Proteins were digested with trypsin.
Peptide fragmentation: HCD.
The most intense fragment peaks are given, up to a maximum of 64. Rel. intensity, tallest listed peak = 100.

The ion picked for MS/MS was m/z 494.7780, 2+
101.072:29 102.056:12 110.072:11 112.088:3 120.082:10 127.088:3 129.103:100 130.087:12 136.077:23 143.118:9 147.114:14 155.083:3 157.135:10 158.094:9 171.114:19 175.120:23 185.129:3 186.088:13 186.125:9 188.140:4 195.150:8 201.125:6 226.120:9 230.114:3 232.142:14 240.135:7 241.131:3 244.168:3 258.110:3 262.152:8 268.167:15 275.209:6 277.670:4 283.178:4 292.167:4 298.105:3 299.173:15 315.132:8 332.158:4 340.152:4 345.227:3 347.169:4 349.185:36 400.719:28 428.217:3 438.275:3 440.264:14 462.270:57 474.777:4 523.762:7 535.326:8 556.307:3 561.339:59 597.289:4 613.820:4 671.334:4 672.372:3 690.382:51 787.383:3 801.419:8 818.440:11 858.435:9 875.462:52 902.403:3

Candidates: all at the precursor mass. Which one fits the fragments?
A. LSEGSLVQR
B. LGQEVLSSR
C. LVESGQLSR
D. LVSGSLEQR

Best fit: B
Per candidate, the matched b and y ions number 3 for A, 11 for B, 3 for C and 2 for D.

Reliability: high
Marked peaks: imm(Q) = 101.072, imm(E) = 102.056, imm(R-NH3) = 112.088, a2 = 143.118, y1-NH3 = 158.094, b2 = 171.114, y1 = 175.120, internal GQ = 186.088, internal LS = 201.125, internal QE-CO = 230.114, internal QE = 258.110, y2 = 262.152, b3 = 299.173, internal GQE = 315.132, y3-NH3 = 332.158, y3 = 349.185, y7-H2O^2+ = 400.719, b4 = 428.217, y4 = 462.270, y5 = 561.339, y6-H2O = 672.372, y6 = 690.382, y7-NH3 = 801.419, y7 = 818.440, y8-NH3 = 858.435, y8 = 875.462